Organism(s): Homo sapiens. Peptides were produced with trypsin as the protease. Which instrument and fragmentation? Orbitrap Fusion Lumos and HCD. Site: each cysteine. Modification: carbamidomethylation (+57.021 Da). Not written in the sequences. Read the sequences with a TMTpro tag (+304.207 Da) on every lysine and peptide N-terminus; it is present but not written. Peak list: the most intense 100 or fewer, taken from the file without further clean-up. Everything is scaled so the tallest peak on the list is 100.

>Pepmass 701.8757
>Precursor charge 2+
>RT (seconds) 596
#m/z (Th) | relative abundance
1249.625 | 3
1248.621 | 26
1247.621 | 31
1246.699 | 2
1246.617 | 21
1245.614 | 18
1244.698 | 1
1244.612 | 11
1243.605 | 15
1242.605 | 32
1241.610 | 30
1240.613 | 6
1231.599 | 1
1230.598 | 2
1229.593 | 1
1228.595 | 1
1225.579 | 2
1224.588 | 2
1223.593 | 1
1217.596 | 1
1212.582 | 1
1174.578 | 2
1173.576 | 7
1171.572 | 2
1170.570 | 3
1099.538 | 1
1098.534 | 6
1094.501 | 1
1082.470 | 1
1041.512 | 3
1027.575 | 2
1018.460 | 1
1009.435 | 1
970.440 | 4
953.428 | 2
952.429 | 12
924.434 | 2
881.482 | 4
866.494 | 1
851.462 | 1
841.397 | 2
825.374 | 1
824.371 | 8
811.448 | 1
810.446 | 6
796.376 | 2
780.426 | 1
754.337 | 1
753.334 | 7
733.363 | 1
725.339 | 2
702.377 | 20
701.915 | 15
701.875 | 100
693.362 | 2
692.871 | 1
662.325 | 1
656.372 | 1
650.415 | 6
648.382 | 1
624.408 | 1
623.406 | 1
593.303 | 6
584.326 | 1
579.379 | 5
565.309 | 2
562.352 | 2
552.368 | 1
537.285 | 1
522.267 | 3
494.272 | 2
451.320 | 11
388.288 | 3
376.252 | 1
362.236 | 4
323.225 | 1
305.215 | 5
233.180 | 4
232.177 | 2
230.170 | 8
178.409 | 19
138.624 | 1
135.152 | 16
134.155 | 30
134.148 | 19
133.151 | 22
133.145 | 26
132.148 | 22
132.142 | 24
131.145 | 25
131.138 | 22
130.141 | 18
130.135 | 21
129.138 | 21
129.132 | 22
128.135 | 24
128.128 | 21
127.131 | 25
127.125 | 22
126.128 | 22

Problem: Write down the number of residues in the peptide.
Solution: 7 residues long.

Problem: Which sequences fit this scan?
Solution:
1) GCACAQK, firm

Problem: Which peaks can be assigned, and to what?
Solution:
reporter 126.128
reporter 127.125
reporter 127.131
reporter 128.128
reporter 128.135
reporter 129.132
reporter 129.138
reporter 130.135
reporter 130.141
reporter 131.138
reporter 131.145
reporter 132.142
reporter 132.148
reporter 133.145
reporter 133.151
reporter 134.148
reporter 134.155
reporter 135.152
intact tag 305.215
b(1) 362.236
y(1) 451.320
a(2) 494.272
b(2) 522.267
y(2)-NH3 562.352
a(3) 565.309
y(2) 579.379
b(3) 593.303
y(3) 650.415
precursor-H2O 2+ 692.871
precursor-NH3 2+ 693.362
precursor 2+ 701.875
precursor 2+ M+1 702.377
a(4) 725.339
b(4) 753.334
b(4) M+1 754.337
a(5) 796.376
y(4) 810.446
y(4) M+1 811.448
b(5) 824.371
b(5) M+1 825.374
y(5) 881.482
a(6) 924.434
b(6) 952.429
b(6) M+1 953.428
y(6) 1041.512

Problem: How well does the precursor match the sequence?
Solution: Theory gives m/z 701.8750; the error is then +1.0 ppm.

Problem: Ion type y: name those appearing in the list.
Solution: y1, y2, y3, y4, y5 and y6.